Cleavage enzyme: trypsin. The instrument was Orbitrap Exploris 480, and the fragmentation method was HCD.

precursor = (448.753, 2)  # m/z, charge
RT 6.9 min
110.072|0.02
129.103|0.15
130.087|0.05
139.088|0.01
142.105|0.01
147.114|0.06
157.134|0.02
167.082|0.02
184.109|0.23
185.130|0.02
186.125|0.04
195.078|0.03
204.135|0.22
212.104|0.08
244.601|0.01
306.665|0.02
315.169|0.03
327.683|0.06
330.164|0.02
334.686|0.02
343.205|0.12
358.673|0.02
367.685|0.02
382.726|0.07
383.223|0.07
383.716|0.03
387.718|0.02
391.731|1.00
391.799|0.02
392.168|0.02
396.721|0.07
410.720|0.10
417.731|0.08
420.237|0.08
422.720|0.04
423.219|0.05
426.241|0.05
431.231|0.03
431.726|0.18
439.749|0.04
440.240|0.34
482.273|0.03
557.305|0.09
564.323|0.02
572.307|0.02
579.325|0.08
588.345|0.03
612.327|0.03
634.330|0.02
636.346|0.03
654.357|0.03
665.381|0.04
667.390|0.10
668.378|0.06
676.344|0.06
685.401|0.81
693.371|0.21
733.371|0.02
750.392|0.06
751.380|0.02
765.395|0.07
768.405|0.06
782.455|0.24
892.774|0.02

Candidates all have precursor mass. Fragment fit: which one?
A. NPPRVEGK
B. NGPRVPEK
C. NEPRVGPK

Best fit: A
Matched b and y ions: 11 for A, 4 for B and 4 for C.

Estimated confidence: 0.99
Peak annotations: [(147.114, "y1"), (204.135, "y2"), (588.345, "y5"), (685.401, "y6"), (343.205, "y6++"), (782.455, "y7"), (391.731, "y7++"), (212.104, "b2"), (564.323, "b5"), (693.371, "b6"), (750.392, "b7"), (129.103, "y1-H2O"), (130.087, "y1-NH3"), (186.125, "y2-H2O"), (315.169, "y3-H2O"), (667.390, "y6-H2O"), (668.378, "y6-NH3"), (382.726, "y7-H2O++"), (195.078, "b2-NH3"), (676.344, "b6-NH3"), (733.371, "b7-NH3"), (184.109, "a2"), (439.749, "precursor-H2O++"), (440.240, "precursor-NH3++"), (482.273, "PRVE internal"), (579.325, "PPRVE internal"), (636.346, "PPRVEG internal")]